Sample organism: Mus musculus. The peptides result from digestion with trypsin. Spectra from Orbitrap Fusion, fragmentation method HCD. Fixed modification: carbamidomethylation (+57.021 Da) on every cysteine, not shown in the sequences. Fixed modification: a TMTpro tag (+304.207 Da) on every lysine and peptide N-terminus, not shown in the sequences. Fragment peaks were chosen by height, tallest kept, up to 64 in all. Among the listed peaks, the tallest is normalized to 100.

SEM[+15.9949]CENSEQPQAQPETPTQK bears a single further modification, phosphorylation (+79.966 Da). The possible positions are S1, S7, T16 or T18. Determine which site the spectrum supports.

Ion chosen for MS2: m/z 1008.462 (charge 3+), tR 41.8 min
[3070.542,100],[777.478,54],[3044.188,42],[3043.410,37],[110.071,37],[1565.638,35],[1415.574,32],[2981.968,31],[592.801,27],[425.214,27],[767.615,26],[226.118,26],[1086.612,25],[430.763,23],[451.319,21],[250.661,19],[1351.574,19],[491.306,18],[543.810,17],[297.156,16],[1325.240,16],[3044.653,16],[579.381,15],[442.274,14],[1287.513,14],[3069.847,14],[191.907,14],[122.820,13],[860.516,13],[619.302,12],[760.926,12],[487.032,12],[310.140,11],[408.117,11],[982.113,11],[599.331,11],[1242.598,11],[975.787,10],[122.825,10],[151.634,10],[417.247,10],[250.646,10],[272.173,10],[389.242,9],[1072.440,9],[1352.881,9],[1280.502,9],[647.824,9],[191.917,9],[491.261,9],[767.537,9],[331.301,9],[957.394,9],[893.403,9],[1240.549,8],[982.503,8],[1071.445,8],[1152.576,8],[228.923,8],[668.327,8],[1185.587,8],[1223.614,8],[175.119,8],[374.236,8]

The modified residue is T16: SEM[+15.9949]CENSEQPQAQPET[+79.9663]PTQK. A modification at T16 accounts for y4 2+ at 389.242 and y4 at 777.478, whereas one at T18 does not. ion(s): y7 2+ at 592.801, b8 at 1287.513 and b9 at 1415.574 | fits: T16 | does not fit: S7. Take y7 2+ at 592.801, b8 at 1287.513 and b9 at 1415.574: this evidence fits T16 and not S1.

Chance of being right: 99%
Peak labels: 297.156 (internal-PQA) | 389.242 (y4 2+) | 408.117 (internal-PET[+79.9663]) | 425.214 (internal-QPQA) | 430.763 (y5-H3PO4 2+) | 451.319 (y1) | 543.810 (y7-H3PO4 2+) | 579.381 (y2) | 592.801 (y7 2+) | 647.824 (y8-H2O 2+) | 668.327 (b3) | 777.478 (y4) | 860.516 (y5-H3PO4) | 893.403 (b5-CH4SO) | 957.394 (b5) | 975.787 (precursor-H3PO4 3+) | 1071.445 (b6) | 1072.440 (b6 isotope) | 1086.612 (y7-H3PO4) | 1287.513 (b8) | 1351.574 (b9-CH4SO) | 1415.574 (b9)